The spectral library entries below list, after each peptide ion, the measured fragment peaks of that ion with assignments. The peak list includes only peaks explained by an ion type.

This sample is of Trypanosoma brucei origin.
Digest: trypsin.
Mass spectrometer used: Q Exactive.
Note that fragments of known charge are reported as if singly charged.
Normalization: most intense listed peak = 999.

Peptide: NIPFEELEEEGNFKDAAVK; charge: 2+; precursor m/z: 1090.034
{102.056, 35} E immonium,
{120.081, 121} F immonium,
{129.102, 182} y1-H2O,
{130.087, 51} y1-NH3,
{147.113, 183} y1,
{187.072, 142} EG internal,
{200.140, 482} a2,
{217.135, 274} PF-CO internal,
{228.135, 163} b2,
{245.129, 250} PF internal,
{246.181, 50} y2,
{258.109, 183} DAA internal,
{374.172, 269} PFE internal,
{388.259, 41} y4,
{503.213, 287} PFEE internal,
{503.282, 86} y5,
{616.297, 156} PFEEL internal,
{631.375, 63} y6,
{745.336, 113} PFEELE internal,
{854.397, 59} y15^2+,
{927.942, 45} y16^2+,
{949.499, 156} y9,
{976.472, 999} y17^2+,
{1078.545, 127} y10,
{1081.530, 54} prec-NH3^2+,
{1207.590, 232} y11,
{1336.642, 227} y12,
{1449.713, 147} y13,
{1578.756, 34} y14,
{1933.910, 111} b17
Confidence in the match: 0.99

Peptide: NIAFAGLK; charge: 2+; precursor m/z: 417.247
{120.081, 999} F immonium,
{129.103, 355} y1-H2O,
{130.087, 171} y1-NH3,
{147.113, 310} y1,
{200.140, 652} a2,
{228.135, 83} b2,
{260.197, 154} y2,
{276.135, 67} FAG internal,
{317.219, 204} y3,
{347.173, 55} AFAG internal,
{388.256, 143} y4,
{535.323, 140} y5,
{606.362, 599} y6
Confidence in the match: 0.99